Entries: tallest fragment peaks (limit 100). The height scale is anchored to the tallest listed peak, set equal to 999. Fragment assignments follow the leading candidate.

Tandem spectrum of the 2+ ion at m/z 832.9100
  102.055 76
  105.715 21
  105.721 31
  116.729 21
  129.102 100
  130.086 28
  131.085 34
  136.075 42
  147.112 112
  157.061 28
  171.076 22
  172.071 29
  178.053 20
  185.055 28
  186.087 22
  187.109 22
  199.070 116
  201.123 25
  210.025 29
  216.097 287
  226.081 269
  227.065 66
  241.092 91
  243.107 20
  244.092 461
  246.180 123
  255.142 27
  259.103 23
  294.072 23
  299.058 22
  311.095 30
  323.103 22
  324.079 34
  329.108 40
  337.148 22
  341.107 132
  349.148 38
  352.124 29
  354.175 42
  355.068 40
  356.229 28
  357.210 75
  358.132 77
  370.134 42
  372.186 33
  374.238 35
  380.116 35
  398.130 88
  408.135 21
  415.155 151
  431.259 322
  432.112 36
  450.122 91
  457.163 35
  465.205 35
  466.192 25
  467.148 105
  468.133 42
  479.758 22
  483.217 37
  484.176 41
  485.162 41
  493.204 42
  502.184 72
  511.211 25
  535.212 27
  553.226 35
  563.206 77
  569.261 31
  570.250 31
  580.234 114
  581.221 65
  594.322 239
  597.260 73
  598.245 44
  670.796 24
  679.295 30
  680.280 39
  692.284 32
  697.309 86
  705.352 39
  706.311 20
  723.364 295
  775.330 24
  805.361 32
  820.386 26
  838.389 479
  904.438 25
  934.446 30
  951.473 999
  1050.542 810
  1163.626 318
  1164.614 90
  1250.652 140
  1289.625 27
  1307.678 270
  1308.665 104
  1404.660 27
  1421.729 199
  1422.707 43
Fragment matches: 102.06 is imm E; 129.10 is y1-H2O; 130.09 is y1-NH3; 136.08 is imm Y; 147.11 is y1; 172.07 is internal NG; 186.09 is internal GQ; 201.12 is internal SL; 216.10 is a2; 226.08 is b2-H2O; 227.07 is b2-NH3; 241.09 is internal NGS-H2O; 244.09 is b2; 246.18 is y2; 259.10 is internal NGS; 341.11 is b3-NH3; 349.15 is internal YGQ; 356.23 is y3-H2O; 357.21 is y3-NH3; 358.13 is b3; 372.19 is internal NGSL; 374.24 is y3; 398.13 is b4-NH3; 415.16 is b4; 431.26 is y4; 484.18 is b5-H2O; 485.16 is b5-NH3; 502.18 is b5; 594.32 is y5; 597.26 is b6-H2O; 598.25 is b6-NH3; 697.31 is b7-NH3; 705.35 is y6-H2O; 723.36 is y6; 820.39 is y7-H2O; 838.39 is y7; 934.45 is y8-NH3; 951.47 is y8; 1050.54 is y9; 1163.63 is y10; 1250.65 is y11; 1307.68 is y12; 1421.73 is y13
Shortlist:
  NENGSLVLDEYGQVK 0.99
Modifications: none | Elemental formula: C71H113N19O27 | Matched intensity: 76% | Cleavages seen: 13 of 14 | Protein: Major vault protein alpha (mvpA, P34118) | Protein's organism: Dictyostelium discoideum | Observed mass: 1663.805 Da | Order taken from the database: N1-E2

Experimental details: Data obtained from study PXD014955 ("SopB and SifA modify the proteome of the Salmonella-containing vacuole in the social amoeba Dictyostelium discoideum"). Organisms in this study: Dictyostelium discoideum and Salmonella enterica subsp. enterica serovar Typhimurium str. 14028S. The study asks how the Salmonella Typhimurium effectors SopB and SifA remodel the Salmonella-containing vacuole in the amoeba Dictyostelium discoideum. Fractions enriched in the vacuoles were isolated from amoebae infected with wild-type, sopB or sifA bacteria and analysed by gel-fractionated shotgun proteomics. Recorded for this sample: fraction: gel slice 2. The proteins underwent trypsin digestion. Measured on Q Exactive (HCD).